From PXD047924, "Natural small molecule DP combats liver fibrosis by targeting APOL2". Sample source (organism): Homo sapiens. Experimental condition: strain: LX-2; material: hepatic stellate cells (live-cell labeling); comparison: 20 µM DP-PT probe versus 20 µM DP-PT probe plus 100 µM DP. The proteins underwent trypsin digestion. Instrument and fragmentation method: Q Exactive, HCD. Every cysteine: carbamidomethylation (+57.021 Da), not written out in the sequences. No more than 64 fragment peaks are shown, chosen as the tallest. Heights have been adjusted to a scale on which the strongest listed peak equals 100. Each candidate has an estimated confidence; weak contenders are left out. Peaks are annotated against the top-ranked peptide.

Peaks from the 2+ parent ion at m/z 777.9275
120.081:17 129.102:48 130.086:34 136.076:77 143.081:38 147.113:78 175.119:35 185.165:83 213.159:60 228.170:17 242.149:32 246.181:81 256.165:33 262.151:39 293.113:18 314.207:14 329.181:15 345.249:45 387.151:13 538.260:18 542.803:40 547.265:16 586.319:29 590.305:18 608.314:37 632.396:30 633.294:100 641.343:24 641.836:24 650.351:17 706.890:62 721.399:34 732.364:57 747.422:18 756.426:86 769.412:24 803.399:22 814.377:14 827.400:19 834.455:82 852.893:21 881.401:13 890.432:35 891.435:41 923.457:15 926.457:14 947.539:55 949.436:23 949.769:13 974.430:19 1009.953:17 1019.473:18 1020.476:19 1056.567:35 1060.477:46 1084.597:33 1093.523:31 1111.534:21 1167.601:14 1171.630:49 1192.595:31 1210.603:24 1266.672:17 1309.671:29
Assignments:
y1 147.113
y2 246.181
y3 345.249
y6 632.396
y7 747.422
y8 834.455
y9 947.539
y10 1084.597
y10++ 542.803
y11 1171.630
y11++ 586.319
y12++ 650.351
y13++ 706.890
b1 143.081
b2 256.165
b5 608.314
b6 721.399
b8 923.457
b10 1111.534
b11 1210.603
b12 1309.671
y1-H2O 129.102
y1-NH3 130.086
y12-H2O++ 641.343
y12-NH3++ 641.836
b5-H2O 590.305
b10-H2O 1093.523
b10-H2O++ 547.265
b11-H2O 1192.595
a2 228.170
precursor-NH3++ 769.412
internal LQ 242.149
internal LQS 329.181
What it could be:
#1 [Carbamyl]-VLQSHISDTSVVVK (highly likely, 90%)
PTMs: carbamylation on the N-terminus
Formula: C67H115N19O23
Calculated mass: 1553.8413 Da
Mass error: -0.6 ppm
Backbone bonds with an ion: 12 of 13
Residues whose order the peaks leave open: T9-S10